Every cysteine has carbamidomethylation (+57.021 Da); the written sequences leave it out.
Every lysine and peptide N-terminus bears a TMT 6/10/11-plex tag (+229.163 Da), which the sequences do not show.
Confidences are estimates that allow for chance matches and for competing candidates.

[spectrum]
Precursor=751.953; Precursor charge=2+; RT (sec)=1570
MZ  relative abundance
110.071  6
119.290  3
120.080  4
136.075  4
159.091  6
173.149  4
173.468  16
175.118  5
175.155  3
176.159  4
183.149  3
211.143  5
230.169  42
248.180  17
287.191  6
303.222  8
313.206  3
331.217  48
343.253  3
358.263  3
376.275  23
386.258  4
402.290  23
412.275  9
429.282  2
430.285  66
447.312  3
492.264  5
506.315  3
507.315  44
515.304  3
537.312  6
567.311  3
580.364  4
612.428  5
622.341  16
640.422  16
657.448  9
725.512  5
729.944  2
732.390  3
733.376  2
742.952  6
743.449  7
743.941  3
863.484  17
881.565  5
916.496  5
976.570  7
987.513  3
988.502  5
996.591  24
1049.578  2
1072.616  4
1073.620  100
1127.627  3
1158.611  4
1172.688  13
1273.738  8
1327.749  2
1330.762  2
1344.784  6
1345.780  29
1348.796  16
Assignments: 376.275 (y1 +K); 507.315 (y2 +M); 622.341 (y3 +D); 863.484 (y5 +IQ); 976.570 (y6 +L); 1073.620 (y7 +P); 537.312 (y7^2); 1172.688 (y8 +V); 331.217 (b1 +T); 430.285 (b2 +V); 640.422 (b4 +PL); 881.565 (b6 +IQ); 996.591 (b7 +D); 1127.627 (b8 +M); 358.263 (y1-18); 732.390 (y4-18); 733.376 (y4-17); 412.275 (b2-18); 303.222 (a1); 402.290 (a2); 612.428 (a4); 742.952 (precursor-18^2); 183.149 (internal PL-28); 211.143 (internal PL); 567.311 (internal PLIQD); 230.169 (intact tag); 743.449 (precursor-18^2 isotope)
Call: TVPLIQDMK (prob. 0.99)
Modifications: only the fixed ones; Molecular formula: C62[13C]8H121N13[15N]2O18S; Monoisotopic mass: 1501.8944 Da; Share of listed intensity explained: 71%; Bond coverage: 7 of 8; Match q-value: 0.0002; Protein match: NIPSNAP domain-containing protein (CTHT_0010700, G0S0N9)

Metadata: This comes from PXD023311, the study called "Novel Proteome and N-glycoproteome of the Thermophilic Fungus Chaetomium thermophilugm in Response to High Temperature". Organism of origin: Thermochaetoides thermophila. The digesting enzyme was trypsin. These are HCD spectra acquired on Q Exactive Plus.